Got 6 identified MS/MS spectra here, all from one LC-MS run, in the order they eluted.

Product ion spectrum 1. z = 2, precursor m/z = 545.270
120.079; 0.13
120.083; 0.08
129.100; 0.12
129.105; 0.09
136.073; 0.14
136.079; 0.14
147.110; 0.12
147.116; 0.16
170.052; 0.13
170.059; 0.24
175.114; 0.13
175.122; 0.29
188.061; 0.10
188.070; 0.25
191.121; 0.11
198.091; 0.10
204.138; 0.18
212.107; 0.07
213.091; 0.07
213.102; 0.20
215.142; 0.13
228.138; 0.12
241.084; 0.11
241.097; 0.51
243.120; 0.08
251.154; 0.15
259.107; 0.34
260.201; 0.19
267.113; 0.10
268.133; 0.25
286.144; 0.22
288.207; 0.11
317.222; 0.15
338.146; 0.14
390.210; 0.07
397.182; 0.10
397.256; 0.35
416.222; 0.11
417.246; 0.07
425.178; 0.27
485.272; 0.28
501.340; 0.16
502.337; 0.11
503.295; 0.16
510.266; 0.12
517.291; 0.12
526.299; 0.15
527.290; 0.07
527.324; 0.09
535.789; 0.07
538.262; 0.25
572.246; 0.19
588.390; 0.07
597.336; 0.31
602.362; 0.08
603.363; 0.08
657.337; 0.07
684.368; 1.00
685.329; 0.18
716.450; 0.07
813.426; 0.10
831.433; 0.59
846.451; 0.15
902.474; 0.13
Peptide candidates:
  (carb)-GSAFSAEHLK (prob. 99%)
Modified residues: carbamylation on the N-terminus | Calculated mass: 1088.5251 Da | Intensity explained: 35% | Backbone bonds with an ion: 7 of 9 | Precursor neutral mass: 1088.525 Da | Stretches of unproven order: G1-S2, L9-K10
Interpreted peaks: 260.20 y2, 397.26 y3, 526.30 y4, 597.34 y5, 684.37 y6, 831.43 y7, 416.22 y7(2+), 902.47 y8, 259.11 b3, 813.43 y7-H2O, 338.15 int(AEH), 425.18 int(SAEH), 120.08 F immonium

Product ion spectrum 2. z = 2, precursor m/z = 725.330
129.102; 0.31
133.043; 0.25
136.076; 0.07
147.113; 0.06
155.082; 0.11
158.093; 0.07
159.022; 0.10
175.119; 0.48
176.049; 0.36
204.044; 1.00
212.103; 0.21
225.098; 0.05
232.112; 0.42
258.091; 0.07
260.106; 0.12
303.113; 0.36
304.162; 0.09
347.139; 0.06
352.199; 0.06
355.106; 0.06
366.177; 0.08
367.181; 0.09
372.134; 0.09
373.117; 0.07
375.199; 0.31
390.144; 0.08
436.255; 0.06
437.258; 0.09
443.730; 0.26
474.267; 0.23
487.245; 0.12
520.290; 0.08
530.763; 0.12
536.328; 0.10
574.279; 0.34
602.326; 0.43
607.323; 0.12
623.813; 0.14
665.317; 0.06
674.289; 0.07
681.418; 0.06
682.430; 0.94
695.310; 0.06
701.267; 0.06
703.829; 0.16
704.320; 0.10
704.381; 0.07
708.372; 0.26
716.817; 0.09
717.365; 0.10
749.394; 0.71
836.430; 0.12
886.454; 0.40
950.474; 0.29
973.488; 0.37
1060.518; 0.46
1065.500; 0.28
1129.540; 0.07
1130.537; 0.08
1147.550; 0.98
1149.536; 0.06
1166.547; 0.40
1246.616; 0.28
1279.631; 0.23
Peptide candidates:
  (carb)-C(cam)VSSSHFQVAER (prob. 99%)
Modified residues: carbamylation on the N-terminus and carbamidomethylation on C1 | Calculated mass: 1448.6467 Da | Intensity explained: 60% | Backbone bonds with an ion: 11 of 11 | Precursor neutral mass: 1448.645 Da | Stretches of unproven order: none
Interpreted peaks: 175.12 y1, 304.16 y2, 375.20 y3, 474.27 y4, 602.33 y5, 749.39 y6, 886.45 y7, 443.73 y7(2+), 973.49 y8, 487.25 y8(2+), 1060.52 y9, 530.76 y9(2+), 1147.55 y10, 574.28 y10(2+), 1246.62 y11, 623.81 y11(2+), 204.04 b1, 303.11 b2, 390.14 b3, 701.27 b6, 158.09 y1-NH3, 1129.54 y10-H2O, 372.13 b3-H2O, 176.05 a1, 716.82 precursor-NH3(2+), 225.10 int(SH), 133.04 C(cam) immonium, 1130.54 y10-H2O+i

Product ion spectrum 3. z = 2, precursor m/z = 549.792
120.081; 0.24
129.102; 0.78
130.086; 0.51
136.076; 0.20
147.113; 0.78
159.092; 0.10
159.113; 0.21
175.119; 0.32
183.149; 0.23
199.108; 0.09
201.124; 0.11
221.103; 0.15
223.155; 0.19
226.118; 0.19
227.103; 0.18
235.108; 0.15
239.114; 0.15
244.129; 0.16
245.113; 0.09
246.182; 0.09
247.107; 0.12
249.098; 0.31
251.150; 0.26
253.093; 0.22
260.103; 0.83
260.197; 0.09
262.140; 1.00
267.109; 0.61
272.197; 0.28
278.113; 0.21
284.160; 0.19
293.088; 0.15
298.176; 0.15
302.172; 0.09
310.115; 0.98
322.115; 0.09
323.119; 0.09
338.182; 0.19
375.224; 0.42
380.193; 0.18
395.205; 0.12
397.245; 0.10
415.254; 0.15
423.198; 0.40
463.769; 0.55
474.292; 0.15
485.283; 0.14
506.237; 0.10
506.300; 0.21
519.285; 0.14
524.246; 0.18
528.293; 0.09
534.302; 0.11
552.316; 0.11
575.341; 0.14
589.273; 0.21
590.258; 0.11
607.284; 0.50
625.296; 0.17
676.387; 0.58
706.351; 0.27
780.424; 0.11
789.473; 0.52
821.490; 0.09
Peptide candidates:
  (carb)-EHLTTVLDK (prob. 99%)
Modified residues: carbamylation on the N-terminus | Calculated mass: 1097.5717 Da | Intensity explained: 56% | Backbone bonds with an ion: 8 of 8 | Precursor neutral mass: 1097.569 Da | Stretches of unproven order: none
Interpreted peaks: 147.11 y1, 262.14 y2, 375.22 y3, 474.29 y4, 575.34 y5, 676.39 y6, 789.47 y7, 463.77 y8(2+), 310.12 b2, 423.20 b3, 524.25 b4, 625.30 b5, 129.10 y1-H2O, 130.09 y1-NH3, 244.13 y2-H2O, 245.11 y2-NH3, 506.24 b4-H2O, 607.28 b5-H2O, 706.35 b6-H2O, 395.21 a3, 201.12 int(TV), 223.16 int(HL-CO), 251.15 int(HL), 284.16 int(TTV-H2O), 302.17 int(TTV), 415.25 int(LTTV)

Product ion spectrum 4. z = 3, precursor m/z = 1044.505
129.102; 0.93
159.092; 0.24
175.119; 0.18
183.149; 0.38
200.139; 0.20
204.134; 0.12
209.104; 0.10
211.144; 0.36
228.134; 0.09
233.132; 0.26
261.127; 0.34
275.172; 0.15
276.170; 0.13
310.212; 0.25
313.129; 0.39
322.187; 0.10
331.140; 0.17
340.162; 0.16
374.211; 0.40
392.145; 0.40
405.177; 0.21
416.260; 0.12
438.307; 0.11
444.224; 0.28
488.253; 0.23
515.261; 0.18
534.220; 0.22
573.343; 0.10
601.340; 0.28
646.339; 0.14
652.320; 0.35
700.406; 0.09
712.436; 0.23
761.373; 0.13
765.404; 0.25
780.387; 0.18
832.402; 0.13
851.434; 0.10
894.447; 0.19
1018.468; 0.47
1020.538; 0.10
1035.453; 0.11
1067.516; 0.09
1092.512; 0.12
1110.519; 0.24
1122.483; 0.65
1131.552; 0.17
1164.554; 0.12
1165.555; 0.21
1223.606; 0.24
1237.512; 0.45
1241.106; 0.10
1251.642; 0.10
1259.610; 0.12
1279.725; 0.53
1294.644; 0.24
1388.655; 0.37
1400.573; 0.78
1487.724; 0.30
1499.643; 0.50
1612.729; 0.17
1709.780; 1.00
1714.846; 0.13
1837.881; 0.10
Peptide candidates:
  (carb)-TWLAHIESELAKPIVYDSC(cam)NSEEIQR (prob. 99%)
Modified residues: carbamylation on the N-terminus and carbamidomethylation on C19 | Calculated mass: 3130.5030 Da | Intensity explained: 53% | Backbone bonds with an ion: 19 of 25 | Precursor neutral mass: 3130.493 Da | Stretches of unproven order: T1-W2, S8-E9, C19-N20, S21-E23, I24-Q25
Interpreted peaks: 175.12 y1, 416.26 y3, 761.37 y6, 1035.45 y8, 1122.48 y9, 1237.51 y10, 1400.57 y11, 1499.64 y12, 1612.73 y13, 1709.78 y14, 1837.88 y15, 331.14 b2, 444.22 b3, 515.26 b4, 652.32 b5, 765.40 b6, 894.45 b7, 1110.52 b9, 1223.61 b10, 1294.64 b11, 1067.52 y18-NH3(2+), 313.13 b2-H2O, 1092.51 b9-H2O, 183.15 int(PI-CO), 200.14 int(AK), 209.10 int(AH), 211.14 int(PI), 310.21 int(PIV), 322.19 int(LAH), 438.31 int(KPIV), 159.09 W immonium

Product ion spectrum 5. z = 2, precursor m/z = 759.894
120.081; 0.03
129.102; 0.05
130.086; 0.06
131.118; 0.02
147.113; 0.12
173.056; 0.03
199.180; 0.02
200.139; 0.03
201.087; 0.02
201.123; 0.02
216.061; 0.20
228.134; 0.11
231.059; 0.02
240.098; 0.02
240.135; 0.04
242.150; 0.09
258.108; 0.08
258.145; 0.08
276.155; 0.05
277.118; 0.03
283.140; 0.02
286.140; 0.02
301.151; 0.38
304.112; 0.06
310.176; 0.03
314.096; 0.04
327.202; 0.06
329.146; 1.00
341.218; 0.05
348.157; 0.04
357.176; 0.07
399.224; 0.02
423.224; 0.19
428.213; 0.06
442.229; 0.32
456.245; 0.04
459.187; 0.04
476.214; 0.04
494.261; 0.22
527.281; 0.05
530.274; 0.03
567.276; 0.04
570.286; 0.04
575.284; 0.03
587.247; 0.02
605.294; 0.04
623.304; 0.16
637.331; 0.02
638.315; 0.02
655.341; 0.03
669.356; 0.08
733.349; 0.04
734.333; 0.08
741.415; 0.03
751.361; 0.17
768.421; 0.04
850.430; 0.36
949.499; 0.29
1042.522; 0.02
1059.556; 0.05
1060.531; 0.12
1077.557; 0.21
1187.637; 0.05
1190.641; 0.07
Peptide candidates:
  (carb)-GDLLQVVQEAFEK (prob. 99%)
Modified residues: carbamylation on the N-terminus | Calculated mass: 1517.7726 Da | Intensity explained: 88% | Backbone bonds with an ion: 11 of 12 | Precursor neutral mass: 1517.773 Da | Stretches of unproven order: G1-D2
Interpreted peaks: 147.11 y1, 276.16 y2, 423.22 y3, 494.26 y4, 623.30 y5, 751.36 y6, 850.43 y7, 949.50 y8, 1077.56 y9, 1190.64 y10, 216.06 b2, 329.15 b3, 442.23 b4, 570.29 b5, 669.36 b6, 768.42 b7, 129.10 y1-H2O, 130.09 y1-NH3, 258.15 y2-H2O, 605.29 y5-H2O, 733.35 y6-H2O, 734.33 y6-NH3, 1059.56 y9-H2O, 1060.53 y9-NH3, 530.27 y9-H2O(2+), 301.15 a3, 200.14 int(QV-CO), 201.09 int(EA), 228.13 int(QV), 240.10 int(QE-H2O), 242.15 int(LQ), 258.11 int(QE), 277.12 int(FE), 327.20 int(QVV), 341.22 int(LQV), 348.16 int(EAF), 357.18 int(VQE), 428.21 int(VQEA), 456.25 int(VVQE), 476.21 int(QEAF), 120.08 F immonium

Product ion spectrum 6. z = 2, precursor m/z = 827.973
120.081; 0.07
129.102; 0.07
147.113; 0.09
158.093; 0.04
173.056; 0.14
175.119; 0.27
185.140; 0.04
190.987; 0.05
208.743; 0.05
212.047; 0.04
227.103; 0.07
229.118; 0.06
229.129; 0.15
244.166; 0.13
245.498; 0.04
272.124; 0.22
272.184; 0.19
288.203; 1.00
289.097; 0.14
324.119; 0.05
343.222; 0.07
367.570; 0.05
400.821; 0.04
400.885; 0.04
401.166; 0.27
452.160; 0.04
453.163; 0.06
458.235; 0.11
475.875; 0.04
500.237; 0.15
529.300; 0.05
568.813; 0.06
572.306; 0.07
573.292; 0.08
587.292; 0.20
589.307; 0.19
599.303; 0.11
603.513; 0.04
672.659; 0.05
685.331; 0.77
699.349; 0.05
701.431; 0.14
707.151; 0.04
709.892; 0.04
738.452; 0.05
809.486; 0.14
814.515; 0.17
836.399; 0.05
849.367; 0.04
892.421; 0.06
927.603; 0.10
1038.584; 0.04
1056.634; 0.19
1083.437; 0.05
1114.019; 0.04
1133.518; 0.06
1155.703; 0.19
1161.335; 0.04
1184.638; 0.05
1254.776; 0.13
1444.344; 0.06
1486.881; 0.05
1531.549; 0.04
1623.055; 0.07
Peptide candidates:
  (carb)-EVEVVEIIQATIIR (prob. 99%)
Modified residues: carbamylation on the N-terminus | Calculated mass: 1653.9301 Da | Intensity explained: 43% | Backbone bonds with an ion: 10 of 13 | Precursor neutral mass: 1653.931 Da | Stretches of unproven order: Q9-I12
Interpreted peaks: 175.12 y1, 288.20 y2, 701.43 y6, 814.52 y7, 927.60 y8, 1056.63 y9, 1155.70 y10, 1254.78 y11, 173.06 b1, 272.12 b2, 401.17 b3, 500.24 b4, 599.30 b5, 158.09 y1-NH3, 229.12 int(VE)

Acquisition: Species sampled: Homo sapiens. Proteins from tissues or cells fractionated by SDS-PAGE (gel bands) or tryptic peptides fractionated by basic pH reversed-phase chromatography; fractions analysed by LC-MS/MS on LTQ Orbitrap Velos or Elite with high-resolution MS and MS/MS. Enzyme used for proteolysis: trypsin. Fragmentation used: HCD.